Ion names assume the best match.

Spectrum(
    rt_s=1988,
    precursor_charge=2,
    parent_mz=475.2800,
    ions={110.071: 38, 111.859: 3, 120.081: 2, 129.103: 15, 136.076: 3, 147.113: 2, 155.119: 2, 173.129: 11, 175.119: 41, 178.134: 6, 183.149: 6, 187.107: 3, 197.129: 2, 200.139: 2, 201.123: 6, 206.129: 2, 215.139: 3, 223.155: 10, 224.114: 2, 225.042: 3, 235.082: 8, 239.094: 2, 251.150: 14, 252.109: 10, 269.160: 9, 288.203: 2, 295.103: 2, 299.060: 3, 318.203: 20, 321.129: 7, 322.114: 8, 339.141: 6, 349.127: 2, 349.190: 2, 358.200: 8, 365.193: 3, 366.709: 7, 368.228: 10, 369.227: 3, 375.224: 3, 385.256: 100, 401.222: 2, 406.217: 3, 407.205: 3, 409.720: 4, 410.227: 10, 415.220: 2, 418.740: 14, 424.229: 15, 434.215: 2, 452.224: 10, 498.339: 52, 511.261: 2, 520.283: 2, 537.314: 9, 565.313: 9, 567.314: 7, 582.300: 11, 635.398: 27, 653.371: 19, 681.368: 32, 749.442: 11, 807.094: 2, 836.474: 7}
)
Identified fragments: y(1) +R (175.119), y(2) +L (288.203), y(3) +P (385.256), y(4) +I (498.339), y(5) +H (635.398), y(5) 2+ (318.203), y(6) +N (749.442), y(6) 2+ (375.224), y(7) +S (836.474), y(7) 2+ (418.740), b(2) +LS (201.123), b(4) +NH (452.224), b(5) +I (565.313), y(3)-NH3 (368.228), y(6)-NH3 2+ (366.709), y(7)-NH3 2+ (410.227), b(4)-H2O (434.215), a(2) (173.129), a(4) (424.229), a(5) (537.314), internal HI-CO (223.155), internal NH-CO (224.114), internal HI (251.150), internal NH (252.109), internal SNH-H2O (321.129), internal SNH (339.141), internal NHI (365.193), immonium H (110.071)
Potential peptides:
1. LSNHIPLR: 99%
Molecular formula: C42H72N14O11; Precursor mass error: -5.3 ppm; Matched intensity: 70%; From protein: UDP-glucose:glycoprotein glucosyltransferase 1 (UGGT1, Q9NYU2); Protein's organism: Homo sapiens

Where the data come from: The origin of the sample is Homo sapiens. MS/MS fragmentation: HCD.